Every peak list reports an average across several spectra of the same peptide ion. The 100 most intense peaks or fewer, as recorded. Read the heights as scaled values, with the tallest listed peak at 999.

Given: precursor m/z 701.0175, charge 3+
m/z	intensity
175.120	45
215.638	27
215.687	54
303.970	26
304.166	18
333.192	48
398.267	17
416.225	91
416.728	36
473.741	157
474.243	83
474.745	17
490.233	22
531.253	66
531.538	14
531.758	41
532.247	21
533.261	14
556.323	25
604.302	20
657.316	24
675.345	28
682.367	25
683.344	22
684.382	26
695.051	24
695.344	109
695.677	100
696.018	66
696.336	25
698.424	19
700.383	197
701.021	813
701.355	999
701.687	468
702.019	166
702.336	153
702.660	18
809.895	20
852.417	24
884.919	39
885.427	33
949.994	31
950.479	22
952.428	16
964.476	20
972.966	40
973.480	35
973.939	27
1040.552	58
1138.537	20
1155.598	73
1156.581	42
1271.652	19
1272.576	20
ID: RGAISAQQLDDDRAAAESAR
Certainty: 99%
PTMs: none | Formula: C83H141N31O33 | Calculated monoisotopic mass: 2100.0308 Da | Explained intensity: 82% | Protein match: Uncharacterized protein YhiI (yhiI, P37626) | Location: 145-164 | Taxon: Escherichia coli
Fragment annotation: 701.355: precursor+++ iso1, 701.021: precursor+++, 701.687: precursor+++ iso2, 702.019: precursor+++ iso3, 473.741: y9++, 695.344: precursor-NH3+++, 695.677: precursor-NH3+++ iso1, 416.225: y8++, 474.243: y9++ iso1, 1155.598: b11, 696.018: precursor-NH3+++ iso2, 531.253: y10++, 1040.552: b10, 333.192: y3, 175.120: y1, 531.758: y10++ iso1, 972.966: y19++, 884.919: b17++, 416.728: y8++ iso1, 973.480: y19++ iso1, 885.427: b17++ iso1, 675.345: y7, 684.382: b7, 556.323: b6, 852.417: y16++, 657.316: y7-H2O, 1138.537: b11-NH3, 964.476: y19-NH3++, 604.302: y6, 1272.576: y12-NH3, 474.745: y9++ iso2, 533.261: y5

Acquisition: Sample origin: Escherichia coli. Fragmentation method: HCD.